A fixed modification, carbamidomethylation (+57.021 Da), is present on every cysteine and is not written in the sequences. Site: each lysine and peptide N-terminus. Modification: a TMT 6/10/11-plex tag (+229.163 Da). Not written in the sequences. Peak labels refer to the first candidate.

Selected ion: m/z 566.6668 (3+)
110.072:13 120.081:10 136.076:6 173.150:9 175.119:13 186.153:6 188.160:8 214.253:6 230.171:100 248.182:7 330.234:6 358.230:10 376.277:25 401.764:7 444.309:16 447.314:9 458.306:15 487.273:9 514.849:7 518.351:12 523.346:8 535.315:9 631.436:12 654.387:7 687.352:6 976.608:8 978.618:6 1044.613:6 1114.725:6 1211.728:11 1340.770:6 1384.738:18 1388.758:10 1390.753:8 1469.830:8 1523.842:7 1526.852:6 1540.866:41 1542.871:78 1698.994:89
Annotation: 120.08 imm. F | 230.17 tag ion | 330.23 a1 | 358.23 b1 | 376.28 y1 | 487.27 b2 | 523.35 y2 | 654.39 y3 | 687.35 b4 | 1044.61 b5 | 1211.73 y6 | 1340.77 y7
Candidate: QEAEKMFK
Conf.: 99%
Other possibilities: none
Modified residues: only the fixed ones
Formula: C68[13C]12H131N14[15N]3O20S
Calculated mass: 1696.9791 Da
Precursor error: -0.3 ppm
From protein: U2 small nuclear ribonucleoprotein A' (SNRPA1, P09661)
Protein positions: 156-163

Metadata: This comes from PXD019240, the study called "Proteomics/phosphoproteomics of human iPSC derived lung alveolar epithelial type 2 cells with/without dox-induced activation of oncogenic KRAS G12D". The sample derives from Homo sapiens. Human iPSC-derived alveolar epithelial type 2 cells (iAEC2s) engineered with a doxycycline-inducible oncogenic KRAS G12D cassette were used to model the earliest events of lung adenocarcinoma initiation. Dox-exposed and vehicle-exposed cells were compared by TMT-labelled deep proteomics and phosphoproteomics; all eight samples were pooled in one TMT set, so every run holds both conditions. The sample: strain: iPSC line with NKX2-1 GFP and SFTPC tdTomato reporters; material: iPSC-derived alveolar epithelial type 2 cells; genotype: doxycycline-inducible KRAS G12D in AAVS1; extract: whole proteome; tmt mix: doxycycline vs vehicle. Peptides were generated by digestion with trypsin. Data acquired on Q Exactive HF-X. Where isotope peaks gave a fragment's charge, it was converted to its singly charged m/z.